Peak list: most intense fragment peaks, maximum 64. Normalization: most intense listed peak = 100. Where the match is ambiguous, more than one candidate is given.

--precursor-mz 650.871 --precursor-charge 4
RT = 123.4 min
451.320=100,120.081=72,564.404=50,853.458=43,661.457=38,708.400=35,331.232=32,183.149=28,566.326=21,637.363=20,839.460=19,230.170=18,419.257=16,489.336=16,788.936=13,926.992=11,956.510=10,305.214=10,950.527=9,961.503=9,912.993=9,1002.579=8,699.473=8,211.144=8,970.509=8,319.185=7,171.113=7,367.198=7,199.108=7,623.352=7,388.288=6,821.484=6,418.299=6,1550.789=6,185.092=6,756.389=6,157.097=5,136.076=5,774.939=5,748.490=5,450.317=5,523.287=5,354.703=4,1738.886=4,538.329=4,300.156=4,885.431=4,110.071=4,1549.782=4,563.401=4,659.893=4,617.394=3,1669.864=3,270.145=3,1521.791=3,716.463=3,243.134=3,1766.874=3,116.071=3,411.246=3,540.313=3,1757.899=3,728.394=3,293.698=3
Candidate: [TMTpro]-NFAALEVLREEEFSPLK[TMTpro]
Confidence in the match: 0.99
Modified residues: a TMTpro tag on the N-terminus and a TMTpro tag on K17 | Elemental formula: C107[13C]14H192N24[15N]4O34 | Intensity explained: 70% | Bonds covered: 13 of 16 | Taxon: Homo sapiens | Stretches of unproven order: V7-R9
Fragment ions: 120.081 imm(F), 157.097 internal SP-CO, 183.149 internal PL-CO, 185.092 internal SP, 211.144 internal PL, 243.134 internal LE, 305.214 tag ion, 331.232 y3(2+), 419.257 b1, 451.320 y1, 538.329 a2, 564.404 y2, 566.326 b2, 637.363 b3, 659.893 b9(2+), 661.457 y3, 708.400 b4, 748.490 y4, 788.936 b11(2+), 821.484 b5, 853.458 b12(2+), 926.992 b13(2+), 950.527 b6, 961.503 b14-H2O(2+), 970.509 b14(2+)

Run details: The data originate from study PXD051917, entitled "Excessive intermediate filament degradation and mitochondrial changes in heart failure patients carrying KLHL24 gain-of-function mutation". The sample was taken from Homo sapiens. Digest: trypsin. Acquisition details: instrument Orbitrap Exploris 480, fragmentation HCD.